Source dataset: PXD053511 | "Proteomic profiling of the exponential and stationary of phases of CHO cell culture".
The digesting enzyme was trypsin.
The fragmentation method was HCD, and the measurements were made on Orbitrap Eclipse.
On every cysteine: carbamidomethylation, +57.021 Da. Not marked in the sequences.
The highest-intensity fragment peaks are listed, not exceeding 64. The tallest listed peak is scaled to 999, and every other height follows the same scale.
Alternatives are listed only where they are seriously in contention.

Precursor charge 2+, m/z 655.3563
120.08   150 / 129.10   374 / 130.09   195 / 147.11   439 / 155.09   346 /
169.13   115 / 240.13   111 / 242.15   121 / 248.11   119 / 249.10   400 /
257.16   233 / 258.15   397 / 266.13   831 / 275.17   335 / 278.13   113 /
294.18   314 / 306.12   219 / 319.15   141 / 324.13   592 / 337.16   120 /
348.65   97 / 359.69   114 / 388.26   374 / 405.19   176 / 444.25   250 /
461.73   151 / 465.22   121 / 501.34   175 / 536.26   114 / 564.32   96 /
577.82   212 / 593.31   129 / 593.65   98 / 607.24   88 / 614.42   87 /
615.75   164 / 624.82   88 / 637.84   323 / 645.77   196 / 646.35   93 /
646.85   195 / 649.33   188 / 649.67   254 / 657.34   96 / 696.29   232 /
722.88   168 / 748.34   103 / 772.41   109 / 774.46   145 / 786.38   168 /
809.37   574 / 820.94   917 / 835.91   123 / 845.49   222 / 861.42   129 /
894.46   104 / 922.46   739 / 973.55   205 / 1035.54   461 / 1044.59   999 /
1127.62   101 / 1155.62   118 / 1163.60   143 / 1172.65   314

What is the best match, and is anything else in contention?
#1 HQAQACLLLQK, 99%

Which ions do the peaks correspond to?
129.10	y1-H2O
130.09	y1-NH3
147.11	y1
242.15	internal LQ
248.11	b2-H2O
249.10	b2-NH3
257.16	y2-H2O
258.15	y2-NH3
266.13	b2
275.17	y2
319.15	b3-H2O
337.16	b3
348.65	b6++
388.26	y3
405.19	b7++
461.73	b8++
465.22	b4
501.34	y4
536.26	b5
614.42	y5
646.35	p-H2O++
646.85	p-NH3++
696.29	b6
774.46	y6
809.37	b7
845.49	y7
894.46	a8
922.46	b8
973.55	y8
1035.54	b9
1044.59	y9
1155.62	y10-NH3
1163.60	b10
1172.65	y10

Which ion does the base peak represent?
The peak at m/z 1044.59 is assigned to y9, which represents the last 9 residues (AQACLLLQK), charge 1+.